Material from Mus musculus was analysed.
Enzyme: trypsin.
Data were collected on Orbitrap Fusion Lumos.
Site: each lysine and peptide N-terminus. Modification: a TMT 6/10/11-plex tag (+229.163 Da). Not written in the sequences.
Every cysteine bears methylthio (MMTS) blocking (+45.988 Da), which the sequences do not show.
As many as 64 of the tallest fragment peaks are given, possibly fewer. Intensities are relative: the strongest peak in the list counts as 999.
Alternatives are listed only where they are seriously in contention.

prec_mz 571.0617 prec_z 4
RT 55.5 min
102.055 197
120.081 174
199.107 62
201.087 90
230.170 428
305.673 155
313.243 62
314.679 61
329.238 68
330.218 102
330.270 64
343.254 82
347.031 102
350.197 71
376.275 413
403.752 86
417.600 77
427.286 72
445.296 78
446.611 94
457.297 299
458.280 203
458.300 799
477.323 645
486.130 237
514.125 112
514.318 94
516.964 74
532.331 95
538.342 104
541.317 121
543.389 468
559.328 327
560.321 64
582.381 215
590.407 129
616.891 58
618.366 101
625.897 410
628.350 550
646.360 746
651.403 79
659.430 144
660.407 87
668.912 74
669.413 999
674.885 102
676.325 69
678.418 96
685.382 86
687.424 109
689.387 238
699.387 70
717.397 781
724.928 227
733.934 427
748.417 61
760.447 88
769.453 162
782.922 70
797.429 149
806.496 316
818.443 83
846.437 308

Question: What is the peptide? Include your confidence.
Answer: IDTSAESSKFS(+79.97)LTK
Probability correct: 99%
Close rivals: n/a

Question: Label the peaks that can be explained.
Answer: 669.413 y8-H3PO4++, 717.397 b5, 646.360 b4, 477.323 y2, 628.350 b4-H2O, 230.170 intact tag, 733.934 y9-H3PO4++, 376.275 y1, 625.897 y7-H3PO4++, 559.328 b3, 806.496 y5-H3PO4, 846.437 b6, 689.387 b9++, 582.381 y6-H3PO4++, 458.280 b2, 102.055 imm E, 120.081 imm F, 769.453 y10-H3PO4++, 797.429 b11-H3PO4++, 659.430 y4-H3PO4, 590.407 y3, 541.317 b3-H2O, 330.218 y4-H3PO4++, 674.885 y7++, 618.366 a4, 532.331 SSK internal, 514.318 SSK-H2O internal, 201.087 AE internal, 403.752 y5-H3PO4++, 818.443 y10++, 343.254 b1, 445.296 SK internal, 427.286 SK-H2O internal, 699.387 b5-H2O, 782.922 y9++

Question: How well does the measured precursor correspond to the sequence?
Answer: From the calculated m/z, 571.0628, an error of -2.0 ppm follows.

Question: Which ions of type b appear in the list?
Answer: b1, b2, b3, b4, b5, b6 and b9.